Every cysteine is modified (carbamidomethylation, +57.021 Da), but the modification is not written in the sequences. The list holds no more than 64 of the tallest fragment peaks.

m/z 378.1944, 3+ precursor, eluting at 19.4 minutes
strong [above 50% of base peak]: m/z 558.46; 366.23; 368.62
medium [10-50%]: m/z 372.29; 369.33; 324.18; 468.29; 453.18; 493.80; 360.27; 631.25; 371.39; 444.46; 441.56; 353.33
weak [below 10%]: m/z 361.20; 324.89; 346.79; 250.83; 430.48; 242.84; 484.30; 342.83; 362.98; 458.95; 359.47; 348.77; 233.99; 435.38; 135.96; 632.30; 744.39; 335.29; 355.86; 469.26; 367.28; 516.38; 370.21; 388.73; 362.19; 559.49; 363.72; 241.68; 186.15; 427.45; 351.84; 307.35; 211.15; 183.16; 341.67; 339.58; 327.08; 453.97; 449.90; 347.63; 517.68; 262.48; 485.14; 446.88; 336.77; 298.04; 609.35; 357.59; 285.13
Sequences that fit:
- QVEEYLHSK [0.99]
Error: +4.7 ppm; Share of listed intensity explained: 31%; Bond coverage: 5 of 8; Protein: RESC1/2 CYTH-like domain-containing protein (Tb07.22O10.680, Q57XL7); Organism: Trypanosoma brucei; Residues the ladder does not order: Q1-V2, H7-K9
Peak identities: y5++ at 324.18, y3-H2O at 353.33, y3 at 371.39, parent-H2O+++ at 372.29, y6++ at 388.73, b7-H2O++ or b7-NH3++ at 441.56, y7-H2O++ at 444.46, y7++ at 453.18, b4-H2O at 468.29, b4-H2O 13C at 469.26, y4 at 484.30, y4 13C at 485.14, b8++ or y8-H2O++ at 493.80, b5-H2O at 631.25, b5-H2O 13C at 632.30

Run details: This one is from Trypanosoma brucei. Recorded for this sample: material: cell lysate; treatment: affinity pull-down with TbUMSBP2 bait; extract: high-salt eluate, SDS-PAGE gel band, tryptic digest. The peptides come from proteins digested with trypsin. The instrument was LTQ Orbitrap, and the fragmentation method was CID. Fragment masses are of low resolution, good to about 0.5 m/z.